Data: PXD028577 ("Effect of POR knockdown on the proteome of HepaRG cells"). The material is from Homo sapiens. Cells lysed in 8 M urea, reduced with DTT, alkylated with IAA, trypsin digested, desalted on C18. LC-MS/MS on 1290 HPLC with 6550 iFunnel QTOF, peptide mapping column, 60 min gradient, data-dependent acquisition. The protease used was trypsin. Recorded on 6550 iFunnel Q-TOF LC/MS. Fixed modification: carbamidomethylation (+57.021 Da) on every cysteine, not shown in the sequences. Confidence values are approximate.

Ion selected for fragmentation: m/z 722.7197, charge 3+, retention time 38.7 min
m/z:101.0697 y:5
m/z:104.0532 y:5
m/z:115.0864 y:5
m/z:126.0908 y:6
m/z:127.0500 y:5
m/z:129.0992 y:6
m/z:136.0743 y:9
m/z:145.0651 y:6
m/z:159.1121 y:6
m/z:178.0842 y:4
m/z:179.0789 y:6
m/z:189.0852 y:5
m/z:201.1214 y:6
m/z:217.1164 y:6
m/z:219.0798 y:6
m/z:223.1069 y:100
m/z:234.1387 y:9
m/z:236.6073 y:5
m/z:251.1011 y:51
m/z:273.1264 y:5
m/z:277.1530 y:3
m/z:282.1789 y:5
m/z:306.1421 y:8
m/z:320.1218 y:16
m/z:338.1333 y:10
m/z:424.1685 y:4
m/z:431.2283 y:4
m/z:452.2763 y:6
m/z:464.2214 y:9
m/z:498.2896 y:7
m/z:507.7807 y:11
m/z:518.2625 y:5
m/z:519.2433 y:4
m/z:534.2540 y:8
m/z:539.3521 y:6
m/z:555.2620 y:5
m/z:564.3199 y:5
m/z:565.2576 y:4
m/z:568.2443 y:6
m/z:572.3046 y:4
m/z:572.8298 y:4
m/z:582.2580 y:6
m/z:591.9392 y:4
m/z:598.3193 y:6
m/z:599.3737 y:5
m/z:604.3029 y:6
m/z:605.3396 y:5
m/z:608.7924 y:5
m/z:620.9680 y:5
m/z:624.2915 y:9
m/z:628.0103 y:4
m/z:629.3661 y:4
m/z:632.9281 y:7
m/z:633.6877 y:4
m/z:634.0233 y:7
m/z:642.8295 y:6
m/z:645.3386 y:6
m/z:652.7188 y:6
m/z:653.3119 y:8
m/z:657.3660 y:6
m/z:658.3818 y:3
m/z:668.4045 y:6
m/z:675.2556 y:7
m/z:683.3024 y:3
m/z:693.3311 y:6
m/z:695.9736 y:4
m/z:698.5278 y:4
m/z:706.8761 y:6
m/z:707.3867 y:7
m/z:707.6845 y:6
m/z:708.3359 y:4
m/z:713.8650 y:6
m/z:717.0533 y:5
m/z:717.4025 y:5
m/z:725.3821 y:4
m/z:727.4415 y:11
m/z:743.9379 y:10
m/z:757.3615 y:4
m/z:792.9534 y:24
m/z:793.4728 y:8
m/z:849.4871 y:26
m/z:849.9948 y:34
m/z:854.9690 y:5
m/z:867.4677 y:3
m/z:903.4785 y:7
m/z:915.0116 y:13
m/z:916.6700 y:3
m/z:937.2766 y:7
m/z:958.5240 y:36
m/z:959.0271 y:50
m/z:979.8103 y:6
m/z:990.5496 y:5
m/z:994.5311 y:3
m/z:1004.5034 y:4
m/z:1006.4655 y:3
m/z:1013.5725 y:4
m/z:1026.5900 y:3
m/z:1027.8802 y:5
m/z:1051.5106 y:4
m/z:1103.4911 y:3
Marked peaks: 693.3311 = y_7, 903.4785 = y_9 +PI, 572.8298 = y_11(2+) +LK, 629.3661 = y_12(2+) +L, 792.9534 = y_15(2+) +VNN, 849.4871 = y_16(2+) +I, 915.0116 = y_17(2+) +M, 958.5240 = y_18(2+) +S, 251.1011 = b_2 +SY, 338.1333 = b_3 +S, 582.2580 = b_5 +MI, 217.1164 = y_2-NH3, 1013.5725 = y_10-H2O, 507.7807 = y_10-NH3(2+), 564.3199 = y_11-NH3(2+), 320.1218 = b_3-H2O, 223.1069 = a_2, 201.1214 = IS internal, 219.0798 = SM internal, 431.2283 = SMIV internal, 104.0532 = imm. M, 136.0743 = imm. Y, 849.9948 = y_16(2+) iso1, 959.0271 = y_18(2+) iso1
Proposed peptides: {"SYSMIVNNLLKPISVEGSSK": "90%"}
Error: -1.4 ppm
Source protein: Calcyclin-binding protein (CACYBP, Q9HB71)
Location: 124-143
Protein's organism: Homo sapiens
Precursor neutral mass: 2165.137 Da
Residues whose order the peaks leave open: S1-Y2, V6-N8, L10-K11, P12-I13, S14-K20